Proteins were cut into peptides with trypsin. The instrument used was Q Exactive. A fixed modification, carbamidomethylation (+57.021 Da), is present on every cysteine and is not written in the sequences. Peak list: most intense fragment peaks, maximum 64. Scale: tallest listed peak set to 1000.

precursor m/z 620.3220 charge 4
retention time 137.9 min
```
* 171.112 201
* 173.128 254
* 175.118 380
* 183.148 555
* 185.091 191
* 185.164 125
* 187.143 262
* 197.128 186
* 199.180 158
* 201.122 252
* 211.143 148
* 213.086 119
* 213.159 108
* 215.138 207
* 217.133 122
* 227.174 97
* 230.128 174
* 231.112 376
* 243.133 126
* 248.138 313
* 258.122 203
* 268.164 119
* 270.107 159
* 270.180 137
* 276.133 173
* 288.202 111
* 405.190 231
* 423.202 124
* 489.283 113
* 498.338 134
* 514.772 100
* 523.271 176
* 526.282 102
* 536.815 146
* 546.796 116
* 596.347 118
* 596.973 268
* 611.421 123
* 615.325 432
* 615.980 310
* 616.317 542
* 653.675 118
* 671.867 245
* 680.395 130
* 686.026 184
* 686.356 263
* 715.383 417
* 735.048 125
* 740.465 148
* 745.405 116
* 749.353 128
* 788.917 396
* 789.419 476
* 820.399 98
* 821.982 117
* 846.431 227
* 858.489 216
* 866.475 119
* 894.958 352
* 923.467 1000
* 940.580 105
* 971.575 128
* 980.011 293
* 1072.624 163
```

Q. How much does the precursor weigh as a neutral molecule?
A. Take the m/z, subtract 1.00728, multiply what remains by 4, and you get 2477.259 Da.

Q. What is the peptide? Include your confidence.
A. QFFPLGPDFSLHDRPQPQPVR, 99%

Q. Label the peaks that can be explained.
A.
923.467 y16^2
183.148 internal PL-CO
616.317 y16^3 13C
789.419 y13^2 13C
615.325 y10^2
715.383 y12^2
788.917 y13^2
175.118 y1
894.958 y15^2
248.138 a2
615.980 y16^3
980.011 y17^2
596.973 y15^3
686.356 y18^3 13C
173.128 internal SL-CO
201.122 internal SL
671.867 y11^2
405.190 b3-H2O
846.431 y14^2
258.122 b2-H2O
171.112 internal LG
185.091 internal PD-CO
197.128 internal PV
686.026 y18^3
276.133 b2
270.107 internal GPD
211.143 internal PL
735.048 y19^3
423.202 b3
213.086 internal PD
268.164 internal PLG
653.675 y17^3
596.347 y5
546.796 y9^2
489.283 y8^2
526.282 y13^3
514.772 y18^4
820.399 b14-H2O^2